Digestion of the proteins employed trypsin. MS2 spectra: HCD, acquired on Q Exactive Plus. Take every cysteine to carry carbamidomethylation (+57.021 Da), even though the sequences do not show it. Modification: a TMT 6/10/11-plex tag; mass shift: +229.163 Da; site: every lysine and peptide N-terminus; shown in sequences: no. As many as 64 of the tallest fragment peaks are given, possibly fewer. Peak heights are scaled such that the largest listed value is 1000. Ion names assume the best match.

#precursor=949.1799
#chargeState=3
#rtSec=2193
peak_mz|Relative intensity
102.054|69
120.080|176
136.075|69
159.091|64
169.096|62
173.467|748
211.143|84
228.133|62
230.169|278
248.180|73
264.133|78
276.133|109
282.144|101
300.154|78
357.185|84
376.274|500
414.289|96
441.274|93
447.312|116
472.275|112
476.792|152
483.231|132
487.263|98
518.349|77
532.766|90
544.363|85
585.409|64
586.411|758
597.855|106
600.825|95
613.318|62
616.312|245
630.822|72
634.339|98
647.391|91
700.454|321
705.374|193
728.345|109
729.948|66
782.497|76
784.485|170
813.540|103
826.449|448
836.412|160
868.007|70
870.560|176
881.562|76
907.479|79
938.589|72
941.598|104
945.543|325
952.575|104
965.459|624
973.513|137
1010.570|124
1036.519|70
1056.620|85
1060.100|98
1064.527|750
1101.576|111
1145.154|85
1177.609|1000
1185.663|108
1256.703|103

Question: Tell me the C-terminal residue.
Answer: K (lysine).

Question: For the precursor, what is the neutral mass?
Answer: Neutral mass = 3 × (m/z − 1.00728) = 2844.518 Da.

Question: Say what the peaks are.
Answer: {"1177.609": "b9", "586.411": "y3", "1064.527": "b8", "965.459": "b7", "376.274": "y1", "826.449": "y14-17^2+", "700.454": "y4", "230.169": "whole tag", "705.374": "b5", "120.080": "F immonium", "870.560": "y6", "836.412": "b6", "1185.663": "y9", "941.598": "y7", "1256.703": "y10", "813.540": "y5", "282.144": "internal-PTT-18", "634.339": "b4", "1056.620": "y8", "211.143": "internal-IP", "300.154": "internal-PTT", "102.054": "E immonium", "228.133": "internal-LN", "613.318": "internal-PTTLAE"}

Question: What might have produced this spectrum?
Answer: AFADAMEVIPTTLAEN(deam)AGLNPIK (99%)

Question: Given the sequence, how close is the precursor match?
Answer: Computed m/z 949.1856, giving -6.0 ppm error.